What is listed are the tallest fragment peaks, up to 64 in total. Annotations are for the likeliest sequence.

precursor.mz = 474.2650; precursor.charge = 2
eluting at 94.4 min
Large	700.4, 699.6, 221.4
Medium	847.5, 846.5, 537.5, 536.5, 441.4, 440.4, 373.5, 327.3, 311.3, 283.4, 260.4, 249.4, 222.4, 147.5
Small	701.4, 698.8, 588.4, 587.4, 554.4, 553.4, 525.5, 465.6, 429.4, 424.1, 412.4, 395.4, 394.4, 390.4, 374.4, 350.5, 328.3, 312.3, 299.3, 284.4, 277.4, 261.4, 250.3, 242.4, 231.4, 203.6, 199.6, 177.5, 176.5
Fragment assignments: 147.5 -> y1 | 260.4 -> y2 | 373.5 -> y3 | 536.5 -> y4 | 699.6 -> y5 | 846.5 -> y6 | 424.1 -> y6^2 | 249.4 -> b2 | 412.4 -> b3 | 221.4 -> a2 | 374.4 -> y3+i | 537.5 -> y4+i | 700.4 -> y5+i | 847.5 -> y6+i
What it could be:
1. TFYYLIK (confidence 0.99)
Mods: none
Error: -1.0 ppm
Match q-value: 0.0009
Measured neutral mass: 946.515 Da
Specificity: one end was not made by the enzyme
Stretches of unproven order: none

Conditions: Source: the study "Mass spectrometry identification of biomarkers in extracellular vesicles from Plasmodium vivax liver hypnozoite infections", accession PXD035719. Conditions of this sample: material: plasma extracellular vesicles. The protease used was trypsin. Acquired on Orbitrap Fusion Lumos with HCD. Fragment masses are of low resolution, good to about 0.5 m/z.